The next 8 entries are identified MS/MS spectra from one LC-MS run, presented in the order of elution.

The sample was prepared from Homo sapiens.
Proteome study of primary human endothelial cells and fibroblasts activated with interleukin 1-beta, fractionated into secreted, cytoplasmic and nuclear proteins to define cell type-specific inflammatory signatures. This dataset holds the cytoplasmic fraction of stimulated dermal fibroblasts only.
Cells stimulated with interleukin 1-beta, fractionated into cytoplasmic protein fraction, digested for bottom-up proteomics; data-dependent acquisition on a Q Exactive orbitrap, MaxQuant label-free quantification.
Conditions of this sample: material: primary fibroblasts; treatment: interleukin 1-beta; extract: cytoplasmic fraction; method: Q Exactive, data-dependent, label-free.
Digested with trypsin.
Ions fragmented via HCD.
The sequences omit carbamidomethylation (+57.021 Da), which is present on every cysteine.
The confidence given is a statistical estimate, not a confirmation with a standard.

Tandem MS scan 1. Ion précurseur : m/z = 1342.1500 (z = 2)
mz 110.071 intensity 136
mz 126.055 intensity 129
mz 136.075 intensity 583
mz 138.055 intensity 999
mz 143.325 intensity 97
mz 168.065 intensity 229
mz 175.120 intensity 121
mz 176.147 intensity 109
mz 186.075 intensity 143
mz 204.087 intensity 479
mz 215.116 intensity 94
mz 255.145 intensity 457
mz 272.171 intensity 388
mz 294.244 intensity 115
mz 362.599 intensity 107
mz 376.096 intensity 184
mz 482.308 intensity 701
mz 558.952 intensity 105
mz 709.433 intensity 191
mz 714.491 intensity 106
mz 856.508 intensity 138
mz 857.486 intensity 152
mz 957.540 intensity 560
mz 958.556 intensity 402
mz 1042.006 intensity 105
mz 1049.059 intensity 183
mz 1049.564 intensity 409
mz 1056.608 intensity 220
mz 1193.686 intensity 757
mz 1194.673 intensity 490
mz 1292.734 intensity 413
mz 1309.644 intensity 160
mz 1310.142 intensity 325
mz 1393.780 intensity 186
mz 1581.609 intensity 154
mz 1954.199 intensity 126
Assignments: 110.071 imm H, 136.075 imm Y, 175.120 y1, 255.145 y2-NH3, 272.171 y2, 482.308 y4, 709.433 y7, 856.508 y8, 957.540 y9, 1056.608 y10, 1193.686 y11, 1292.734 y12, 1393.780 y13
Best match: CSYQPTMEGVHTVHVTFAGVPIPR
Estimated probability: 0.90
Elemental formula: C119H183N33O34S2; Calculated monoisotopic mass: 2682.3047 Da; Precursor error: -7.2 ppm; Stretches of unproven order: C1-H11, A18-V20, P21-I22

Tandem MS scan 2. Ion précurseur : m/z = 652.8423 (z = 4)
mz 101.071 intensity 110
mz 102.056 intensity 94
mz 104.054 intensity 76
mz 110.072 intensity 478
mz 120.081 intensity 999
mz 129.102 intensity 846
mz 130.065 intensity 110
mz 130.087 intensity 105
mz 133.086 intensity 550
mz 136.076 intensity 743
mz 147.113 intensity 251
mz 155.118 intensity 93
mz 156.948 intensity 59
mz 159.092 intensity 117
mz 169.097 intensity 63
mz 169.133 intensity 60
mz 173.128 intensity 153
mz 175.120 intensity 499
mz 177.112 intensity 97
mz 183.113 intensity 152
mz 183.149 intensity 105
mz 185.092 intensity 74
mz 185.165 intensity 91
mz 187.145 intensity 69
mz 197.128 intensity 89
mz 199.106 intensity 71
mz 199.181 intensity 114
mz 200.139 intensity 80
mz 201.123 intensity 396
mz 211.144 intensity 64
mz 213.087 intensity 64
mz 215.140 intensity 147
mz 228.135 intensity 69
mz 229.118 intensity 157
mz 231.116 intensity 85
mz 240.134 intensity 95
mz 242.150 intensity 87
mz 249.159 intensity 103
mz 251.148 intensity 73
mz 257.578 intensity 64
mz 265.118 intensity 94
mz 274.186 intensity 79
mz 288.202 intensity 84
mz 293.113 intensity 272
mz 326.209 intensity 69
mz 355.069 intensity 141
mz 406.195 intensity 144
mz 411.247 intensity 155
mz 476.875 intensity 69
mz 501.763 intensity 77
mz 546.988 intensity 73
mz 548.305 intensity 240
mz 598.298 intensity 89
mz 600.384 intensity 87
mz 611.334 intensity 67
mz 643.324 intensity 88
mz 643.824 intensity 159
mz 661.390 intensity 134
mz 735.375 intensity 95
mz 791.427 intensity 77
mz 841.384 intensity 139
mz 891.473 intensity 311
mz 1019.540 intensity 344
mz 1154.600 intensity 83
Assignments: 101.071 imm Q, 102.056 a1, 104.054 imm M, 110.072 imm H, 136.076 imm Y, 175.120 y1, 201.123 a2, 229.118 b2, 274.186 y2, 406.195 int IYE, 411.247 y3, 501.763 y8-NH3 2+, 548.305 y4, 598.298 b5-H2O, 661.390 y5, 841.384 b7-H2O, 891.473 y7, 1019.540 y8
Best match: EVMKQQDVIYELIQTELHHVR
Estimated probability: 0.90
Elemental formula: C115H186N32O35S; Calculated monoisotopic mass: 2607.3479 Da; Precursor error: -3.0 ppm; Stretches of unproven order: E1-V2, M3-I13, T15-E16

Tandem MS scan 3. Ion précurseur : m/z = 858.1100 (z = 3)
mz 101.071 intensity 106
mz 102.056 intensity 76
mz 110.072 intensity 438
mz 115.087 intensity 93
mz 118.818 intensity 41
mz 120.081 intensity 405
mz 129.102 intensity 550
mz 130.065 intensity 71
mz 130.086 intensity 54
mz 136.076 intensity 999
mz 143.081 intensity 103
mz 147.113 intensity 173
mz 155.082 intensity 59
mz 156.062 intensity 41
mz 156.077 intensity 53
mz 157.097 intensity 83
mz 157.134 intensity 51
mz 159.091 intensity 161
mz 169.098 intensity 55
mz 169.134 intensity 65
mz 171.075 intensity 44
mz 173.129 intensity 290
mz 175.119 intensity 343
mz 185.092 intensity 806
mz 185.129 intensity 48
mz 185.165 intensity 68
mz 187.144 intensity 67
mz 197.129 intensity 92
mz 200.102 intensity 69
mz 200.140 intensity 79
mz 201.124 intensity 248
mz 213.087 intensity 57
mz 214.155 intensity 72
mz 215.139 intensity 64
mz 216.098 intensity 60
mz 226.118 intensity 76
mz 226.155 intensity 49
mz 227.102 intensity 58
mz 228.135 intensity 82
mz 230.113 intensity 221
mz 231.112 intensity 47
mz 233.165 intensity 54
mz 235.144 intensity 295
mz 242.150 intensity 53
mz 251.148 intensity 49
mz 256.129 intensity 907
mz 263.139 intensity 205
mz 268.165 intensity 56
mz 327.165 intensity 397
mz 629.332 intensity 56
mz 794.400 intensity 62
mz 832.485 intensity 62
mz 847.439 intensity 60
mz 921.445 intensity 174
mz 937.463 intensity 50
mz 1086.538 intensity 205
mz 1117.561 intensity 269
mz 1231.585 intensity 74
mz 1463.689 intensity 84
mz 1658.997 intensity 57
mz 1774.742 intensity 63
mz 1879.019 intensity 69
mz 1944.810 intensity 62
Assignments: 101.071 imm Q, 102.056 imm E, 115.087 int AA-CO, 136.076 imm Y, 143.081 int AA, 157.097 a2, 169.134 int PV-CO, 173.129 int LS-CO, 175.119 y1, 185.092 b2, 187.144 int LT-CO, 197.129 int PV, 200.102 int AQ, 201.124 int LS, 214.155 int QL-CO, 215.139 int LT, 228.135 a3, 230.113 int TQ, 235.144 int VY-CO, 242.150 int QL, 256.129 b3, 263.139 int VY, 327.165 b4, 629.332 y4, 921.445 y6, 1117.561 y8
Best match: [+42.0106]-AAAAQLSLTQLSSGNPVYEKYYR
Estimated probability: 0.90
Elemental formula: C115H178N30O37; Calculated monoisotopic mass: 2571.2969 Da; Precursor error: +4.4 ppm; Stretches of unproven order: A1-A2, Q5-N15, P16-V17, Y18-E19, K20-Y22

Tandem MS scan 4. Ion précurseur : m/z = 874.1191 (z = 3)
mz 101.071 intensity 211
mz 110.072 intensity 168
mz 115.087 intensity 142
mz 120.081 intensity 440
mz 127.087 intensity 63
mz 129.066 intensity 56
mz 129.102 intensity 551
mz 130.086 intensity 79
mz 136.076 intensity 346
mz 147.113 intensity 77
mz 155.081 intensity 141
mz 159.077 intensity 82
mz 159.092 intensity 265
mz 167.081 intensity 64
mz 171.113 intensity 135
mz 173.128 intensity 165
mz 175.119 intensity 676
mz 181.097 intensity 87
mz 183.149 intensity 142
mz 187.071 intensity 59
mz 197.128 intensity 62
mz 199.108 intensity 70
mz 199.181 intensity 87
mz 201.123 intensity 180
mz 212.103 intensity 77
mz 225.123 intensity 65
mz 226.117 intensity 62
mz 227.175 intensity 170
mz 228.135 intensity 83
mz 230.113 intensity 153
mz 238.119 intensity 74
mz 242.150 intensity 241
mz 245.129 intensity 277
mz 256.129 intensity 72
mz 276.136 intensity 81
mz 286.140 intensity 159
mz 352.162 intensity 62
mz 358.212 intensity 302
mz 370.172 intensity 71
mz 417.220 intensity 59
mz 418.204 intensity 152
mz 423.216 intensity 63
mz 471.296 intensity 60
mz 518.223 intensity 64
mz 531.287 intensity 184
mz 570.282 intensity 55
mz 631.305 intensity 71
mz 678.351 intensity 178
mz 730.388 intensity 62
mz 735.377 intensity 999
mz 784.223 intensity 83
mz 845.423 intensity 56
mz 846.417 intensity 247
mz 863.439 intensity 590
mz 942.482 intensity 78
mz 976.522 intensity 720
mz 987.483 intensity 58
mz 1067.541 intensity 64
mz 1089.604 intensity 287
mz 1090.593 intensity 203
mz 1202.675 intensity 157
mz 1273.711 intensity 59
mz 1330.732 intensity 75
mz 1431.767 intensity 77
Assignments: 101.071 imm Q, 120.081 imm F, 127.087 int GP-CO, 129.066 int GA, 155.081 int GP, 159.077 int TG, 171.113 int PT-CO, 175.119 y1, 181.097 int PT-H2O, 199.108 int PT, 199.181 int LL-CO, 212.103 int GGP, 227.175 int LL, 230.113 int TGA, 238.119 int GPT-H2O, 242.150 int QI, 256.129 int GPT, 276.136 int M[+15.9949]K, 286.140 int PTS, 352.162 b5-H2O, 370.172 b5, 418.204 y3, 423.216 y7-H2O 2+, 531.287 y4, 678.351 y5, 735.377 y6, 845.423 y7-H2O, 846.417 y7-NH3, 863.439 y7, 976.522 y8, 1089.604 y9, 1202.675 y10, 1273.711 y11, 1330.732 y12
Best match: GGGPTSSEQIM[+15.9949]KTGALLLQGFIQDR
Estimated probability: 0.99
Elemental formula: C112H186N32O38S; Calculated monoisotopic mass: 2619.3327 Da; Precursor error: +1.1 ppm; Stretches of unproven order: G1-T5, S6-T13, Q23-D24

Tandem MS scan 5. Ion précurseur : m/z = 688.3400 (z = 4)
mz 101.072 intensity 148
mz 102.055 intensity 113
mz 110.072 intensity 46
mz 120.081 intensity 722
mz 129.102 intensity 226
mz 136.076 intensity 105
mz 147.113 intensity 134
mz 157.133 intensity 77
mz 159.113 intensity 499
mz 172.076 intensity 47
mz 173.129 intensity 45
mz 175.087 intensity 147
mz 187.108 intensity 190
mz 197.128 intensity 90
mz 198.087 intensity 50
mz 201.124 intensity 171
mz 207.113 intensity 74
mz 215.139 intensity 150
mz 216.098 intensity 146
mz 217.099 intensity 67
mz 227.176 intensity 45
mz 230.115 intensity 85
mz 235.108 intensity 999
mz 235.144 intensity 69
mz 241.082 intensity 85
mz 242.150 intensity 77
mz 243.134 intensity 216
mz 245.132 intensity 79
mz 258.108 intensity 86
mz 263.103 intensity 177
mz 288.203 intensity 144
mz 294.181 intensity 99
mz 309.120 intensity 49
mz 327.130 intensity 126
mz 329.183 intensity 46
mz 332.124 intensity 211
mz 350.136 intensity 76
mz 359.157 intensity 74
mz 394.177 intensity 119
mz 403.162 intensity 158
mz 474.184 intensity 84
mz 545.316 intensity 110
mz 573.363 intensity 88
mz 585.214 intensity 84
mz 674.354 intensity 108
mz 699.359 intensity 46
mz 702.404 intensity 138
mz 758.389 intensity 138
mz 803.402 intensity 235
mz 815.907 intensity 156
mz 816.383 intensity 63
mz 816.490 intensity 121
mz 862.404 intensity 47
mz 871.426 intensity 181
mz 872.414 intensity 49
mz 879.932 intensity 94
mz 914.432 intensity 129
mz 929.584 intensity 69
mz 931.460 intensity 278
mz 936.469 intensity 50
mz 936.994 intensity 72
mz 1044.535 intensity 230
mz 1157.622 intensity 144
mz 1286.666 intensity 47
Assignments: 101.072 imm Q, 102.055 imm E, 120.081 imm F, 129.102 y1-H2O, 147.113 y1, 198.087 int SQ-H2O, 215.139 int LE-CO, 216.098 int SQ, 227.176 int LL, 230.115 int TQ, 235.108 a2, 242.150 int QL, 243.134 int LE, 258.108 int QE, 263.103 b2, 329.183 int SQL, 332.124 b3-H2O, 350.136 b3, 359.157 int TQE, 403.162 b4-H2O, 474.184 int DTQE, 545.316 y4, 674.354 y5, 699.359 y11-NH3 2+, 758.389 y12 2+, 803.402 y6, 815.907 y13 2+, 871.426 y14-NH3 2+, 879.932 y14 2+, 914.432 y7-NH3, 931.460 y7, 936.469 y15 2+, 1044.535 y8, 1157.622 y9, 1286.666 y10
Best match: DFSALESQLQDTQELLQEENRQK selected as M+1
Estimated probability: 0.90
Elemental formula: C115H185N33O45; Calculated monoisotopic mass: 2748.3202 Da; Stretches of unproven order: D1-F2, A4-Q8, T12-Q13, N20-Q22

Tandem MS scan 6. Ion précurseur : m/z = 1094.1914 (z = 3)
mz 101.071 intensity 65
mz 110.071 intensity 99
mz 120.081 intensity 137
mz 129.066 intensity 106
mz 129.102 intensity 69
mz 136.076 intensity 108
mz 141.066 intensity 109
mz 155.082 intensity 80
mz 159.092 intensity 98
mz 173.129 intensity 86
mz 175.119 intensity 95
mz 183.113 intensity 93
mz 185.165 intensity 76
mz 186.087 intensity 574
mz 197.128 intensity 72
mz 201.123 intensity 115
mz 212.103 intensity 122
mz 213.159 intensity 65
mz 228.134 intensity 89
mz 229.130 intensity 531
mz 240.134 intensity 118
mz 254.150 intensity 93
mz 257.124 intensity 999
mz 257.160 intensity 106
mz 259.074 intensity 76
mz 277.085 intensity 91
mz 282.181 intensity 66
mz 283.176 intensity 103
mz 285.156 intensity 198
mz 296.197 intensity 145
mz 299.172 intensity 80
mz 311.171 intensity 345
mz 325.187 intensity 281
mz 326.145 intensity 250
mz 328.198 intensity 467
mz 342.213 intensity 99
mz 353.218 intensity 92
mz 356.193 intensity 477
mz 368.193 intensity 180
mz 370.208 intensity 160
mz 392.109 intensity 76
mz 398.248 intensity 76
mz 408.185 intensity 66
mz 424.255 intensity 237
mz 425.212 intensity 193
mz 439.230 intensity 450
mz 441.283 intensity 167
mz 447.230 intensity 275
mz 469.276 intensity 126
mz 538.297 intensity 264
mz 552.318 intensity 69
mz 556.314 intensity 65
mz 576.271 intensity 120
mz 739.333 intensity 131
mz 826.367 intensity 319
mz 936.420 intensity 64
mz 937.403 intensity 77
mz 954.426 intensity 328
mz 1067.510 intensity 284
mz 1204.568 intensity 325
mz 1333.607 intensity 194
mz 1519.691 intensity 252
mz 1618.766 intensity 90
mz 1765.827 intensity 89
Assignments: 101.071 a2, 110.071 imm H, 120.081 imm F, 129.066 b2, 136.076 imm Y, 159.092 imm W, 173.129 int LS-CO, 175.119 y1, 183.113 int LS-H2O, 185.165 int VL-CO, 186.087 b3, 201.123 int LS, 213.159 int VL, 228.134 int GAV, 229.130 a4, 257.124 b4, 259.074 int EM[+15.9949]-H2O, 277.085 int EM[+15.9949], 285.156 int GGAV, 328.198 a5, 356.193 b5, 392.109 int DEM[+15.9949], 441.283 a6, 447.230 y4, 469.276 b6, 538.297 b7-H2O, 556.314 b7, 576.271 y5, 739.333 y6, 826.367 y7, 936.420 y8-H2O, 937.403 y8-NH3, 954.426 y8, 1067.510 y9, 1204.568 y10, 1333.607 y11, 1519.691 y12, 1618.766 y13, 1765.827 y14
Best match: AGGAVLSILDEM[+15.9949]ENVFVWEHLQSYEGQSR
Estimated probability: 0.99
Elemental formula: C144H218N38O48S; Calculated monoisotopic mass: 3279.5506 Da; Precursor error: +0.5 ppm; Stretches of unproven order: A1-G2, I8-V15, G26-S28

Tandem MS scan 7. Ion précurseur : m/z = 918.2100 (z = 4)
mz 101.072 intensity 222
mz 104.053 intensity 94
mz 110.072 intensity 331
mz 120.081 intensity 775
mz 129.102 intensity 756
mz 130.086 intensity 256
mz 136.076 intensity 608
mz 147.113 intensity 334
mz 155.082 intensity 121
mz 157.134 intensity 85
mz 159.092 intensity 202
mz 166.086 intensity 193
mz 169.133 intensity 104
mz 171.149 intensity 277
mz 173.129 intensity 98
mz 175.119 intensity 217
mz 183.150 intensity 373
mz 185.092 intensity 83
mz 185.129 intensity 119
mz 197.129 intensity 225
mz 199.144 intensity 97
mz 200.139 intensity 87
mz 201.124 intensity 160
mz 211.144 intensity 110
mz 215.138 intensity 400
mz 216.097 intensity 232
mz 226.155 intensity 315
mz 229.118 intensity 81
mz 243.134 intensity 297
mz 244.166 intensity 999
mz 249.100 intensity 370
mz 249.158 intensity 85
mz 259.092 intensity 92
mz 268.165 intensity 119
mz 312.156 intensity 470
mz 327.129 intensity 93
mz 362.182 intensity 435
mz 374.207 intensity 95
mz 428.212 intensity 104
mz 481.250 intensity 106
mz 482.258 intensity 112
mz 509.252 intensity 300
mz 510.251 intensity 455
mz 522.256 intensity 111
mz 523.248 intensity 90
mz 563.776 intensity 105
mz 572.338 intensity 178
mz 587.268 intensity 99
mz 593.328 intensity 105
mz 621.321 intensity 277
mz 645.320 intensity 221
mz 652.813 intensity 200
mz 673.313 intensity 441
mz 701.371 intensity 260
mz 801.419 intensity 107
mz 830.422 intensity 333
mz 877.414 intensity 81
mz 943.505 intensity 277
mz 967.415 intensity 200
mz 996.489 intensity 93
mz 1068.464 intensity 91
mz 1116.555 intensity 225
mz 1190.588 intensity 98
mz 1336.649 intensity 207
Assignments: 101.072 imm Q, 104.053 imm M, 110.072 imm H, 129.102 y1-H2O, 130.086 y1-NH3, 136.076 imm Y, 147.113 y1, 171.149 a2, 199.144 b2, 226.155 y2-H2O, 244.166 y2, 327.129 int DNP, 374.207 int PIY, 428.212 b4, 572.338 y5, 621.321 b6-NH3, 701.371 y6, 801.419 b7, 830.422 y7, 943.505 y8, 996.489 y18-NH3 2+, 1116.555 b10, 1190.588 y33 3+
Best match: VVDNPIYLSDMGAALTGAESHELQDVLEETNIPK selected as M+1
Estimated probability: 0.90
Elemental formula: C159H254N40O57S; Calculated monoisotopic mass: 3667.7927 Da; Stretches of unproven order: D3-N4, P5-Y7, L8-D10, M11-V26, T30-I32

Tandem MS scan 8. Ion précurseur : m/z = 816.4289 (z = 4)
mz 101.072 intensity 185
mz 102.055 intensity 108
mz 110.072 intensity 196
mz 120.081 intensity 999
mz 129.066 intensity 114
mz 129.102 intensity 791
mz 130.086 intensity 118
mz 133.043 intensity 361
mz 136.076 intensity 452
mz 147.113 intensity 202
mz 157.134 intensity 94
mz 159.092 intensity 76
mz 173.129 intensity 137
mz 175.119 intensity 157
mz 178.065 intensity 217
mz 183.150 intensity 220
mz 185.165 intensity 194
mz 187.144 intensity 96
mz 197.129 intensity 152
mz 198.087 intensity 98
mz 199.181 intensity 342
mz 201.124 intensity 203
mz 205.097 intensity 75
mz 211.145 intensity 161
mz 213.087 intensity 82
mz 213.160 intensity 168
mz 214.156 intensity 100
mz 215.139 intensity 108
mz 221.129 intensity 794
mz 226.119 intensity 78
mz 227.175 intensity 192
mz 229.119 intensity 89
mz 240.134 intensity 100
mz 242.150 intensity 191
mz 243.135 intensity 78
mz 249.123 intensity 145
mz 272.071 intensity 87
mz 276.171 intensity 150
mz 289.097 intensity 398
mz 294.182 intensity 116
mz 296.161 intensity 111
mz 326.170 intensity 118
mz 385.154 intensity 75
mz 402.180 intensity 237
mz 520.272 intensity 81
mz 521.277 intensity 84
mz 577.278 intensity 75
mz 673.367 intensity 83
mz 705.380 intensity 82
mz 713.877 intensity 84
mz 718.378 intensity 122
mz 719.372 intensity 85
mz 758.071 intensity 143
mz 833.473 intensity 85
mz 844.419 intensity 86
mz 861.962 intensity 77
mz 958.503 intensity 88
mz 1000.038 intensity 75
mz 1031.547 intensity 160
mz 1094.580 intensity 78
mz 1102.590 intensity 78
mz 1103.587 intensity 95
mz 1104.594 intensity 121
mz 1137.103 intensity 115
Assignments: 101.072 imm Q, 102.055 imm E, 120.081 imm F, 129.102 y1-H2O, 130.086 y1-NH3, 133.043 imm C(cam), 147.113 y1, 201.124 y2-NH3, 221.129 a2, 249.123 b2, 326.170 int LDP, 402.180 int CQL, 577.278 y5, 705.380 y6, 758.071 y19 3+, 833.473 y7, 844.419 y14 2+, 861.962 b14 2+, 1031.547 y17 2+, 1094.580 y9
Best match: TFCQLILDPIFKVFDAIM[+15.9949]NFKKEETAK
Estimated probability: 0.90
Elemental formula: C151H236N34O42S2; Calculated monoisotopic mass: 3261.6818 Da; Precursor error: +1.4 ppm; Stretches of unproven order: T1-F2, C3-D8, P9-I10, F11-V13, D15-M18, N19-F20, E23-A26